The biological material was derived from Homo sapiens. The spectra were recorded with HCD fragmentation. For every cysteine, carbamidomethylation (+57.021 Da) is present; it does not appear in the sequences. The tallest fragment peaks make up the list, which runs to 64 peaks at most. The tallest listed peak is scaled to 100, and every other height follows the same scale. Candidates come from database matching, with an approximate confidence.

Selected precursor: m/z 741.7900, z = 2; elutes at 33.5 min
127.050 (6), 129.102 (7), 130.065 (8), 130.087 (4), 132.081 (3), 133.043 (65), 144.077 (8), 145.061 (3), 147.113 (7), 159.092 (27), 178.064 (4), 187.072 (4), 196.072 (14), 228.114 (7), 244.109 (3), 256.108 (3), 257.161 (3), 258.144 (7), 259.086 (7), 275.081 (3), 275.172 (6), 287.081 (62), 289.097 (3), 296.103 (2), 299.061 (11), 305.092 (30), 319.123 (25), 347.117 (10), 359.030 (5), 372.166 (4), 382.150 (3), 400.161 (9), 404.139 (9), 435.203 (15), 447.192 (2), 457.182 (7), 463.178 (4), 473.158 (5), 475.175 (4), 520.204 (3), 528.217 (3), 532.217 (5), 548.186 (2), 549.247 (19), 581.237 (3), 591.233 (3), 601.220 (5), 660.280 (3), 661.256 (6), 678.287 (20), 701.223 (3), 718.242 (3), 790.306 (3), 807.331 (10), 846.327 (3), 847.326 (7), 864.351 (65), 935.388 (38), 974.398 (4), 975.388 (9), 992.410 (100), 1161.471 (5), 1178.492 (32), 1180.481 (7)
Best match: GSCWGAGEENCQK (prob. 0.99)
PTMs: only the fixed ones
Molecular formula: C58H87N19O23S2
Mass error: -0.6 ppm
Backbone bonds with an ion: 11 of 12
Protein's organism: Homo sapiens
Neutral mass: 1481.565 Da
Order taken from the database: G1-S2
Peak labels:
127.050 b2-H2O
129.102 y1-H2O
130.087 y1-NH3
133.043 imm C(cam)
145.061 b2
147.113 y1
159.092 imm W
187.072 internal GE
244.109 internal WG
257.161 y2-H2O
258.144 y2-NH3
275.081 internal NC
275.172 y2
287.081 b3-H2O
289.097 internal CQ
305.092 b3
319.123 internal CW-CO
347.117 internal CW
372.166 internal WGAG
404.139 internal CWG
435.203 y3
473.158 b4-H2O
475.175 internal CWGA
532.217 y4-NH3
549.247 y4
581.237 y10-NH3++
601.220 b6-H2O
660.280 y5-H2O
661.256 y5-NH3
678.287 y5
790.306 y6-NH3
807.331 y6
847.326 y7-NH3
864.351 y7
935.388 y8
974.398 y9-H2O
975.388 y9-NH3
992.410 y9
1161.471 y10-NH3
1178.492 y10